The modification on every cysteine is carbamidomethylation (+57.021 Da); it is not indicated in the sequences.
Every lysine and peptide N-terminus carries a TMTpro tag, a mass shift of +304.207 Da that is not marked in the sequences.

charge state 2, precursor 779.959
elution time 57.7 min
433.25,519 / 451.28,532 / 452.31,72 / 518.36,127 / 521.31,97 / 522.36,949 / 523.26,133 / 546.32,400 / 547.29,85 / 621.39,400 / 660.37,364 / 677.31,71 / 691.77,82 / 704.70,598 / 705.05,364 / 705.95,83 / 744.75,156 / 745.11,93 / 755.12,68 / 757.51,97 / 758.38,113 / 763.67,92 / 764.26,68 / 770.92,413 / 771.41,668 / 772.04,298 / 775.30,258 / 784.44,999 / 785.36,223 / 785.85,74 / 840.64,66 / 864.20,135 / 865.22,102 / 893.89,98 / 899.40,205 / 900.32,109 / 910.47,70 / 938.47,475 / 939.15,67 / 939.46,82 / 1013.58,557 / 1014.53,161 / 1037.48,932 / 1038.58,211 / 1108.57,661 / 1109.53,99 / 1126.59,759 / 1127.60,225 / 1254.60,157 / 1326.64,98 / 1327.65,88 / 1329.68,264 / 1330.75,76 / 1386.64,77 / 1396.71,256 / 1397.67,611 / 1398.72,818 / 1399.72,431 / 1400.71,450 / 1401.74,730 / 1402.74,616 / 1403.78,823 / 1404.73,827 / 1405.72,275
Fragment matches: 433.25 is b1, 451.28 is y1, 452.31 is y1 iso1, 518.36 is a2, 522.36 is y2, 523.26 is y2 iso1, 546.32 is b2, 547.29 is b2 iso1, 621.39 is y3, 660.37 is b3, 758.38 is b4-NH3, 770.92 is parent-H2O²⁺, 775.30 is b4, 784.44 is y4, 785.36 is y4 iso1, 899.40 is y5, 900.32 is y5 iso1, 910.47 is a5, 938.47 is b5, 1013.58 is y6, 1014.53 is y6 iso1, 1037.48 is b6, 1038.58 is b6 iso1, 1108.57 is b7, 1109.53 is b7 iso1, 1126.59 is y7, 1127.60 is y7 iso1
Assignment: QINDYVAK
Match confidence: 99%
Other candidates: none
Mods: only the fixed ones | Theoretical neutral mass: 1557.9012 Da | Order taken from the database: none

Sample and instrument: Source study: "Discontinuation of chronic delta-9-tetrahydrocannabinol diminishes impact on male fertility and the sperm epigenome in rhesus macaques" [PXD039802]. The sample was taken from Macaca mulatta. Seminal fluid proteins digested on S-Trap micro with trypsin, labelled with TMTpro 18-plex in two plexes with pooled references; 2D reversed-phase fractionation (20 fractions), 140-min LC, Orbitrap Fusion SPS-MS3. Sample conditions: run type: fraction series; material: seminal fluid; mixed conditions: pre-THC, moderate THC, heavy THC and post-discontinuation samples plus pooled reference. Proteolysis was carried out with trypsin. Spectra from Orbitrap Fusion. Expect fragment mass errors of up to 0.5 m/z.